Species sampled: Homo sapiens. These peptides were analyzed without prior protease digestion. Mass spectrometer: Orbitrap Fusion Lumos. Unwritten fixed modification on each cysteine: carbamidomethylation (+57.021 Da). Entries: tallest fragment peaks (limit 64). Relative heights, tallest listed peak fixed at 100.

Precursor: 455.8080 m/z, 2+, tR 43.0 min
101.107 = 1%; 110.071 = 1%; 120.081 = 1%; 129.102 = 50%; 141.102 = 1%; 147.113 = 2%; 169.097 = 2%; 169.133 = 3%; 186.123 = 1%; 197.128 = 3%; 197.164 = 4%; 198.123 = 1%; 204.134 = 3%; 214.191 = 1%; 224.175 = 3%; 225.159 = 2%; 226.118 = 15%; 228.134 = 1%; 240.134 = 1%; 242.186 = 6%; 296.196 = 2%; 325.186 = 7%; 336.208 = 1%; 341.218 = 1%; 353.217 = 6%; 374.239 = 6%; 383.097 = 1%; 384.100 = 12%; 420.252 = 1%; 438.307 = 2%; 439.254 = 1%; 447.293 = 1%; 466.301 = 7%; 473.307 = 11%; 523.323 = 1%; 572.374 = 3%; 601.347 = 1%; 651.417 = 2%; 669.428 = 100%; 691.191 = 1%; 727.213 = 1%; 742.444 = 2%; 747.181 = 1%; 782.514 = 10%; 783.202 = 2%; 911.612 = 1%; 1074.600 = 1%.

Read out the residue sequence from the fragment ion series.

A precursor at m/z 455.8080 with charge 2+ means a neutral mass of 909.601 Da.

The y-ion series, read from the C-terminus, with a start of 19.018 (water plus a proton):
y1 147.113: +128.095 = K
y2 204.134: +57.021 = G
y4 374.239: +170.105 = maybe A + V, or G + L/I; order not shown
y5 473.307: +99.068 = V
y6 572.374: +99.067 = V
y7 669.428: +97.054 = P
y8 782.514: +113.086 = L/I
What remains between the final y ion and the whole peptide (MH+)? 128.09 = K

From a start of one proton (1.007), the b ions read from the N-terminal end:
b2 242.186: +241.179 = maybe K + L/I; order not shown
b4 438.307: +196.121 = maybe P + V; order not shown

These singly charged ions give only part of the sequence: KLPVV[170.105 Da]GK. Any L could be I.

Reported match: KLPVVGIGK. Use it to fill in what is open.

The gap of 170.105 is GI, calculated 170.106.
Its calculated mass is 909.601 Da, and the precursor gives 909.601.

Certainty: almost certain
Ions assigned:
- 101.107: a1
- 129.102: y1-H2O
- 147.113: y1
- 169.133: internal PV-CO
- 186.123: y2-H2O
- 197.128: internal PV
- 204.134: y2
- 214.191: a2
- 224.175: b2-H2O
- 225.159: b2-NH3
- 228.134: internal GIG
- 242.186: b2
- 296.196: internal PVV
- 353.217: internal PVVG
- 374.239: y4
- 438.307: b4
- 447.293: precursor-NH3^2
- 466.301: internal PVVGI
- 473.307: y5
- 523.323: internal PVVGIG
- 572.374: y6
- 669.428: y7
- 782.514: y8